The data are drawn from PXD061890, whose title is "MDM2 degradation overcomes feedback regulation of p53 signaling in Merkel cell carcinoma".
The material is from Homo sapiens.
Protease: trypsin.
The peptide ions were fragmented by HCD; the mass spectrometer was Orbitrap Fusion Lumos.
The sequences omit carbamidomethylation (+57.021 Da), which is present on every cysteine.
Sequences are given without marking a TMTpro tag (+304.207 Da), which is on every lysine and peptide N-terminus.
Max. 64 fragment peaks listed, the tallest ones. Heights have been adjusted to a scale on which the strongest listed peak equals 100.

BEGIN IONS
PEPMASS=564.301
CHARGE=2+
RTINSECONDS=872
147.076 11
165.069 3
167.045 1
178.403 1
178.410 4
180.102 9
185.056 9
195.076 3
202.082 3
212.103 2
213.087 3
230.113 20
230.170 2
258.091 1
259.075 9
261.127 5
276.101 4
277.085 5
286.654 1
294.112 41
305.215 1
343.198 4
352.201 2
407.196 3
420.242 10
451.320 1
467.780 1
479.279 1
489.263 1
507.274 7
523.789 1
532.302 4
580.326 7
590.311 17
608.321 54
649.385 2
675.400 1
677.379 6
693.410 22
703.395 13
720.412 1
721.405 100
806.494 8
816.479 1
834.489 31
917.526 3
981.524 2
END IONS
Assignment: DSTLIM(+15.99)Q 0.99
PTMs: oxidation on M6; Elemental formula: C41[13C]7H83N9[15N]2O17S; Calculated monoisotopic mass: 1126.5865 Da; Cleavages seen: 6 of 6; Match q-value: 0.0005; Precursor neutral mass: 1126.587 Da; Termini: one end was not made by the enzyme; Order not shown by the fragments: none
Labelled peaks: 147.076 (y1); 230.113 (y2-CH4SO); 261.127 (int. IM(+15.99)); 276.101 (y2-H2O); 277.085 (y2-NH3); 294.112 (y2); 305.215 (tag ion); 343.198 (y3-CH4SO); 407.196 (y3); 420.242 (b1); 479.279 (a2); 489.263 (b2-H2O); 507.274 (b2); 532.302 (precursor-CH4SO(2+)); 580.326 (a3); 590.311 (b3-H2O); 608.321 (b3); 693.410 (a4); 703.395 (b4-H2O); 721.405 (b4); 806.494 (a5); 816.479 (b5-H2O); 834.489 (b5); 917.526 (b6-CH4SO); 981.524 (b6)